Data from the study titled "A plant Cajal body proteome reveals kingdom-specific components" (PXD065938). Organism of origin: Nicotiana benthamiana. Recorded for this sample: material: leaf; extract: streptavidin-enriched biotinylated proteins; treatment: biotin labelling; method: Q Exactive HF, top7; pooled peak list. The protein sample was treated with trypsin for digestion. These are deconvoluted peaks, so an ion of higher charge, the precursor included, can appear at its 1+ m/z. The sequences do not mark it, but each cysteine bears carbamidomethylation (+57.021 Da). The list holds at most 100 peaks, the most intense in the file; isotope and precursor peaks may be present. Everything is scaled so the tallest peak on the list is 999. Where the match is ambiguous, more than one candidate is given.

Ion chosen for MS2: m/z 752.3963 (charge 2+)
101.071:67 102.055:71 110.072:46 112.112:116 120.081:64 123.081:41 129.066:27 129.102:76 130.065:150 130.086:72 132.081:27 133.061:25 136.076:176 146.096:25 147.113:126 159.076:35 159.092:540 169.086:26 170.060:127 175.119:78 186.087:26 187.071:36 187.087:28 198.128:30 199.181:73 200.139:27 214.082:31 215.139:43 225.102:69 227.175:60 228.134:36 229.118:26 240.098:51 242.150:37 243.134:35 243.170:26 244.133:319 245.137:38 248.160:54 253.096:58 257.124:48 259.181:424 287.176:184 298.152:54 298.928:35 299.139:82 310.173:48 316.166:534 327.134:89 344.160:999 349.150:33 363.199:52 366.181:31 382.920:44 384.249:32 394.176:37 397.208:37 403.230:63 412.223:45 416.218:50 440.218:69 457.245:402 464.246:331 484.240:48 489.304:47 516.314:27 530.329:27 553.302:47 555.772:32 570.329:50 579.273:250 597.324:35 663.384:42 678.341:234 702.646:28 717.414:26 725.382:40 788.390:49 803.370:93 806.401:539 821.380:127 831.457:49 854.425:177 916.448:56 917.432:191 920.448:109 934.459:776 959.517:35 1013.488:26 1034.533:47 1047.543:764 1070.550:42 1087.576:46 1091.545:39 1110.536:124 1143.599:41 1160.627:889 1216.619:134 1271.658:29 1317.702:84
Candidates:
1. QLQSLLDESLETK	85%
2. another sequence or form	15%
PTMs: none | Chemical formula: C64H110N16O25 | Monoisotopic mass: 1502.7828 Da | Precursor mass error: -3.2 ppm | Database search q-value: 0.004 | Precursor neutral mass: 1502.778 Da
Peak identities: 934.459 is y8 | 1047.543 is y9 | 457.245 is b4 | 917.432 is y8-NH3 | 821.380 is y7 | 147.113 is y1 | 803.370 is y7-H2O | 129.102 is y1-H2O | 130.086 is y1-NH3 | 102.055 is imm. E | 440.218 is b4-NH3 | 101.071 is a1 | 916.448 is y8-H2O | 248.160 is y2 | 570.329 is b5 | 553.302 is b5-NH3 | 242.150 is b2